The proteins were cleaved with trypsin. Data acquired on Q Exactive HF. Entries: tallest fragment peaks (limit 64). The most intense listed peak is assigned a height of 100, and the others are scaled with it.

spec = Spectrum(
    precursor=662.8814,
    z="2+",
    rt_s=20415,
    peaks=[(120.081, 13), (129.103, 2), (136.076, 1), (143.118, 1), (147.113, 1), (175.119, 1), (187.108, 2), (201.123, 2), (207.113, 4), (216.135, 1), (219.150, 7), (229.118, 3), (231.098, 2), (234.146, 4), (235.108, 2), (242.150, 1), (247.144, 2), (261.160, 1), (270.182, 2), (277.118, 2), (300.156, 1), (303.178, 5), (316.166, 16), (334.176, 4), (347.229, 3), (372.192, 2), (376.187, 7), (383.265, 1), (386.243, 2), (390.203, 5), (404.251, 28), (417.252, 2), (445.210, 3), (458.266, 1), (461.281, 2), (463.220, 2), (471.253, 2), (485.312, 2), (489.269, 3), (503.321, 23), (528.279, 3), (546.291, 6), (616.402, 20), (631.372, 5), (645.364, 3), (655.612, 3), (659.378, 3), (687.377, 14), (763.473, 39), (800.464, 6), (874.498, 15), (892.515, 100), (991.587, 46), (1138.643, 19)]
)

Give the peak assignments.
y1+ +K	147.113
y2+ +S	234.146
y3+ +L	347.229
y4+ +G	404.251
y5+ +V	503.321
y6+ +L	616.402
y7+ +F	763.473
y8+ +E	892.515
y9+ +V	991.587
y10+ +F	1138.643
b2+ +VS	187.108
b3+ +F	334.176
y1-H2O+	129.103
y2-H2O+	216.135
y4-H2O+	386.243
y5-H2O+	485.312
y8-H2O+	874.498
b3-H2O+	316.166
internal LS	201.123
internal SF-CO	207.113
internal FV-CO	219.150
internal VE	229.118
internal SF	235.108
internal FV	247.144
internal FL	261.160
internal LVG	270.182
internal EF	277.118
internal EFL-H2O	372.192
internal FVE	376.187
internal LVGL	383.265
internal EFL	390.203
internal FLVG	417.252
internal SFVE	463.220
internal VEFL	489.269
imm. F	120.081

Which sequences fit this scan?
VSFVEFLVGLSK
Estimated confidence: firm, 99%

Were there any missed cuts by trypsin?
The peptide contains none.

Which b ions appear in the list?
b2 and b3.

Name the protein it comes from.
Protein phosphatase 2B regulatory subunit (BN1205_034400, A0A0F7UWK0, Toxoplasma gondii), residues 77 to 88.